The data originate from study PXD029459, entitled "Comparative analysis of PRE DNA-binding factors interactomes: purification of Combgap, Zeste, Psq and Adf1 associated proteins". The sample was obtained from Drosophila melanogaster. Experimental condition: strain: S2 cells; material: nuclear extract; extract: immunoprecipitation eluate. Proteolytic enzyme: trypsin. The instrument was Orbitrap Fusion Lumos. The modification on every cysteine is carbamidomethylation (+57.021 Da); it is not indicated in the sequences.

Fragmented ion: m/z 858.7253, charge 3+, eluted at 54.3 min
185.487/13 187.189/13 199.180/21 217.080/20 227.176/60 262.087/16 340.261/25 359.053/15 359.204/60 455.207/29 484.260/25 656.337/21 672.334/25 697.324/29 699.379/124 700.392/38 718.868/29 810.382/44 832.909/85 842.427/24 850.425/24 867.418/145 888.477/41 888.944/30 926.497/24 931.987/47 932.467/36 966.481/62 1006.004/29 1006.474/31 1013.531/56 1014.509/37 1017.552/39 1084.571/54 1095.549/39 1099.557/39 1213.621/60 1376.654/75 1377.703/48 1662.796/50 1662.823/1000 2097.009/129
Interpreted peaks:
* 1662.823 = y15
* 867.418 = y8
* 2097.009 = y19
* 966.481 = y9
* 931.987 = y17^2+
* 888.477 = y16^2+
* 1095.549 = y10
* 718.868 = y13^2+
* 217.080 = b2
* 262.087 = internal TC
Best hit: SETCSM[Oxidation]SIPELDLEVGPHALCGR (fairly confident)
Mods: oxidation on M6; Formula: C105H172N30O39S3; Precursor mass error: -0.8 ppm; Explained intensity: 54%; Backbone bonds with an ion: 9 of 22; Protein: Zinc finger protein ZPR1 (Zpr1, Q9W379); Taxon: Drosophila melanogaster; Observed mass: 2573.154 Da